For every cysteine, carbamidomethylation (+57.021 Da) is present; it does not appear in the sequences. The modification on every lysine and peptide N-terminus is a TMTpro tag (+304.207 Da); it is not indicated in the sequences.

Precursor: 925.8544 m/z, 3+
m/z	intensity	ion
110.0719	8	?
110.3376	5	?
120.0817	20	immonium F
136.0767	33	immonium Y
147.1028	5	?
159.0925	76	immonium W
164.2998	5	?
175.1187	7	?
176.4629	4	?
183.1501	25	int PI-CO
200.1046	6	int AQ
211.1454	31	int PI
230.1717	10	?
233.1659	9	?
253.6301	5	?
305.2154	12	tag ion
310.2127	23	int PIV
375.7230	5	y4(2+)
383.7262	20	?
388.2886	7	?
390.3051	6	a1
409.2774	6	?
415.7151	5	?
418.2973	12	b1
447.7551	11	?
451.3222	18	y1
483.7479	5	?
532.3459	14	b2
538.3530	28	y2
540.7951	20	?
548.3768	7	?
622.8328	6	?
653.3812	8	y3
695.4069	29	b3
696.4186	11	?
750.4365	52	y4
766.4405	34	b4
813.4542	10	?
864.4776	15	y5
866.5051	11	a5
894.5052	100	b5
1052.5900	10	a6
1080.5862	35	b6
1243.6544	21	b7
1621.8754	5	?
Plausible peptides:
1. LNYAQWYPIVVFLNPDSK - 99%
Mods: only the fixed ones
Calculated mass: 2774.5293 Da
Error: +4.4 ppm
Intensity explained: 79%
Backbone bonds with an ion: 12 of 17
Source protein: Tight junction protein 1 (Tjp1, P39447)
Species: Mus musculus
Observed mass: 2774.541 Da
Order not shown by the fragments: P8-L13

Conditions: The sample was sourced from Mus musculus. Sample conditions: material: medial prefrontal cortex. Proteolytic enzyme: trypsin. Source instrument: Orbitrap Fusion Lumos.